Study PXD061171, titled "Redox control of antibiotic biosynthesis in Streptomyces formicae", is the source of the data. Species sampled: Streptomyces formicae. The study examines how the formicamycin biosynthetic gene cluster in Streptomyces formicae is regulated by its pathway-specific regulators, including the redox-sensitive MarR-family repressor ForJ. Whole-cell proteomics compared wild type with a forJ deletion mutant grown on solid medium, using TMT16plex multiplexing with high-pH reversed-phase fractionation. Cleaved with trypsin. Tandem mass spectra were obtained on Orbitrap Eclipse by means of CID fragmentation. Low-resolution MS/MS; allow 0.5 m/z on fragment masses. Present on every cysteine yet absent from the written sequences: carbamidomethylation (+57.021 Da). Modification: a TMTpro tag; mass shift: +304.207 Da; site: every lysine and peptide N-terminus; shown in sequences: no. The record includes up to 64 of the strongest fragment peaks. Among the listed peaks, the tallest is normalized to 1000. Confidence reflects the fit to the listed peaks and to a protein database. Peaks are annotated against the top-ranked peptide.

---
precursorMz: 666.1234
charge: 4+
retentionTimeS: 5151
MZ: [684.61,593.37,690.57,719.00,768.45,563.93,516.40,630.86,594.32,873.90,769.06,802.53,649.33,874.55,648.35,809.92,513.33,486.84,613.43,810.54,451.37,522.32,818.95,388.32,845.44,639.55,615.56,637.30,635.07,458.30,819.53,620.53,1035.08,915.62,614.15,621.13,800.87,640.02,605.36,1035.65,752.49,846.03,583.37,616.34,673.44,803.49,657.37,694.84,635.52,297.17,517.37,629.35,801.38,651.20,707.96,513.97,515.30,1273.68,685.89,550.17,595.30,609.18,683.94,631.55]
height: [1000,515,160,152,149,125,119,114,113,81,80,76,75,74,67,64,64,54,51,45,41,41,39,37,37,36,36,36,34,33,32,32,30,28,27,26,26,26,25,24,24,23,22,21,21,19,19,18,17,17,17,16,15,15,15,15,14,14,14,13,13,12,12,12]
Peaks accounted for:
ion	m/z
y7^2+ or y12^3+	563.93
y5	593.37
y5 13C	594.32
y8^2+	613.43
b10^2+	637.30
b4	673.44
b11^2+	719.00
y10^2+	752.49
b12^2+	768.45
b5	802.53
b5 13C	803.49
b13^2+	818.95
y12^2+	845.44
y13^2+	873.90
b6	915.62
b14^2+	1035.08
b10	1273.68
Suggested sequence: VVGLEIGADDYVTKPFSSR
Estimated confidence: firm
PTMs: only the fixed ones | Formula: C108[13C]14H195N25[15N]4O36 | Intensity explained: 36% | Neutral mass: 2660.464 Da | Stretches of unproven order: V1-L4, A8-D9, P15-R19